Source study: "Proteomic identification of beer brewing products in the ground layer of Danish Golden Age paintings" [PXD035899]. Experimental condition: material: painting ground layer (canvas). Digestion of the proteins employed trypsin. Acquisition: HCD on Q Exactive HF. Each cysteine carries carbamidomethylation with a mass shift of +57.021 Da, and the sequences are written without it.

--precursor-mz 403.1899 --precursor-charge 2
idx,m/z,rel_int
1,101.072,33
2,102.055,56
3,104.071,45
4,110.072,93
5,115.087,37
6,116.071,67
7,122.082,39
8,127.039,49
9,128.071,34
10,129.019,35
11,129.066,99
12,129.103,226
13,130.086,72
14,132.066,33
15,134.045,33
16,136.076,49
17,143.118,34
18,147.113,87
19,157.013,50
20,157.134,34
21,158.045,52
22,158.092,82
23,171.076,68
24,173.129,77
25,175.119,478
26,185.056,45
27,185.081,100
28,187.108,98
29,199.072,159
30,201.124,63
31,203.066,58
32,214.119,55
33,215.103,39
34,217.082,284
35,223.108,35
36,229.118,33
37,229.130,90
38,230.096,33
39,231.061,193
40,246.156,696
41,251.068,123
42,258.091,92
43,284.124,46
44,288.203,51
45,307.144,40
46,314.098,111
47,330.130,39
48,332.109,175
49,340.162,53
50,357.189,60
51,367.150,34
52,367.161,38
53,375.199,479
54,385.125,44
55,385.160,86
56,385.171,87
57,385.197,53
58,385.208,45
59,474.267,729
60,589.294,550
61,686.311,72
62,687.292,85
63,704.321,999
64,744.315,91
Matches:
1. TDDVEAR: secure, 99%
Modified residues: none
Precursor error: +4.8 ppm
Bond coverage: 6 of 6
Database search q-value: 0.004
Neutral mass: 804.365 Da
Cleavage: one end was not made by the enzyme
Stretches of unproven order: none
Peak identities: 102.055 -> immonium E; 158.092 -> y1-17; 175.119 -> y1; 187.108 -> internal DV-28; 199.072 -> b2-18; 201.124 -> internal VE-28; 203.066 -> internal DD-28; 215.103 -> internal DV; 217.082 -> b2; 229.118 -> internal VE; 229.130 -> y2-17; 231.061 -> internal DD; 246.156 -> y2; 314.098 -> b3-18; 330.130 -> internal DDV; 332.109 -> b3; 357.189 -> y3-18; 375.199 -> y3; 474.267 -> y4; 589.294 -> y5; 686.311 -> y6-18; 687.292 -> y6-17; 704.321 -> y6